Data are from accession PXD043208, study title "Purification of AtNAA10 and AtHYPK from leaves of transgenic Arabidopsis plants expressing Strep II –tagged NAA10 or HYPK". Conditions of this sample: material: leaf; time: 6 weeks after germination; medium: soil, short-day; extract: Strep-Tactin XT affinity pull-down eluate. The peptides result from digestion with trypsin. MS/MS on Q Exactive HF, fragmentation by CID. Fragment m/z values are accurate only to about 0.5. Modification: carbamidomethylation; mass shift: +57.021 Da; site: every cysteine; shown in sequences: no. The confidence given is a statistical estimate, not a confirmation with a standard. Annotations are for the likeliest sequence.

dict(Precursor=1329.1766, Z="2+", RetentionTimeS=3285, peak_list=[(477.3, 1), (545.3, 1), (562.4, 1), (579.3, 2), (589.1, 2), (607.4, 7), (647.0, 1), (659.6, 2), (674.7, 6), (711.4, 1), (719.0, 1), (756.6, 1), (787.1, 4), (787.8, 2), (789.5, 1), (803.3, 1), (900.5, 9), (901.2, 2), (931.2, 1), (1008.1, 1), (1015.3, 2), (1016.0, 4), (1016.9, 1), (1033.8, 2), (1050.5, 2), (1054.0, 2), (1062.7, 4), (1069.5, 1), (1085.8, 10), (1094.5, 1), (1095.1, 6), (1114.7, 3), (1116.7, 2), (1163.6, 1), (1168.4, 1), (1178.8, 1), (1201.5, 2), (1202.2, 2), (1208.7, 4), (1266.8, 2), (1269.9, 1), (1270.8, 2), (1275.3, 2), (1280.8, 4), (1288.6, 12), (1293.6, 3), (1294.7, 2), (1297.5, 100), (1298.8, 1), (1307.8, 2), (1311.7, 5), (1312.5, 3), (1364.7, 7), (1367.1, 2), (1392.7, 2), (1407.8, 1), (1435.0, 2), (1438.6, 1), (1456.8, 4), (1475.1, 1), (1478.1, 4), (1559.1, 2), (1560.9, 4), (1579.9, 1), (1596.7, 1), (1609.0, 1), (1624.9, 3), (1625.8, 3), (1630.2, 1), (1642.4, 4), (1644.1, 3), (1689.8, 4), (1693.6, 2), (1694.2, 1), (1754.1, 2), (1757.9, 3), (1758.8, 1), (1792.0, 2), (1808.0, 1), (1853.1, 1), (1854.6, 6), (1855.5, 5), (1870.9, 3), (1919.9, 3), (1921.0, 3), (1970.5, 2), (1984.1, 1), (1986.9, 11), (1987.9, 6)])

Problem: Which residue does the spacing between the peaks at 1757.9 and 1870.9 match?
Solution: A residue mass of 113.1, that of leucine or isoleucine (L/I), matches the observed gap of 113.0.

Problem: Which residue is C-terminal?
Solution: R = arginine.

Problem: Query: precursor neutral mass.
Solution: 2656.339 Da [(m/z − 1.00728) × 2].

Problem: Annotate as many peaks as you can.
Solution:
y7	900.5
y9	1114.7
y11	1364.7
y20^2	1208.7
b5	607.4
b9	1033.8
b11	1293.6
b12	1456.8
b15	1757.9
b16	1870.9
y18-H2O^2	1085.8
a5	579.3
b11 iso1	1294.7
b15 iso1	1758.8

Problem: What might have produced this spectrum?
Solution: IQVEHPVTEM[+15.9949]IYSVDLIEEQIR
Confidence: near certain, 99%

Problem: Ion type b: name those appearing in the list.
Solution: b5, b9, b11, b12, b15 and b16.

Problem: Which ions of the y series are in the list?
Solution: y7, y9, y11 and y20.